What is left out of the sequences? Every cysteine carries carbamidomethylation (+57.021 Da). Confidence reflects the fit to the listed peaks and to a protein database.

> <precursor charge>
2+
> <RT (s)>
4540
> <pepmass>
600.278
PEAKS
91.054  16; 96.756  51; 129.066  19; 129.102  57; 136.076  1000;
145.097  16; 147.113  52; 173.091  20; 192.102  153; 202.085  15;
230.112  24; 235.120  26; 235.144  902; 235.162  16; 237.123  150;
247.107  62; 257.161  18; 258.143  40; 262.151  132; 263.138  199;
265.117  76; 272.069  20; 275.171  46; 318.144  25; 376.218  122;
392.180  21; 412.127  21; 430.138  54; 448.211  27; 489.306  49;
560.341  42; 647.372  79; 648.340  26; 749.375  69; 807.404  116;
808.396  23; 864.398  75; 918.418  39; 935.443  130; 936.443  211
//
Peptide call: YTADTSIADSR, probability 99%
Mods: none
Monoisotopic mass: 1198.5466 Da
Intensity explained: 44%
Backbone bonds with an ion: 6 of 10
Source protein: Band 7 domain-containing protein (TRIADDRAFT_28679, B3S497)
Stretches of unproven order: Y1-T2, S6-I7, A8-D9, S10-R11
Labelled peaks:
136.076 → Y immonium
237.123 → a2
262.151 → y2
935.443 → y9
265.117 → b2
864.398 → y8
749.375 → y7
247.107 → b2-18
918.418 → y9-17
448.211 → y4
648.340 → y6
318.144 → b3-18
173.091 → int. TA
145.097 → int. TA-28
Probable second peptide in the scan: YVECSALTQK [z=2] - y1 147.113, b2 263.138, y2 275.171, y3 376.218, b3 392.180, y5 560.341, y6 647.372, y7 807.404, y8 936.443

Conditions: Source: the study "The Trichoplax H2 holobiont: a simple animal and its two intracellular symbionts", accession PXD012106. Sampled organism(s): Trichoplax sp. H2. Sample details: material: whole animals. Cleaved with trypsin. How were the spectra acquired? On Q Exactive, using HCD.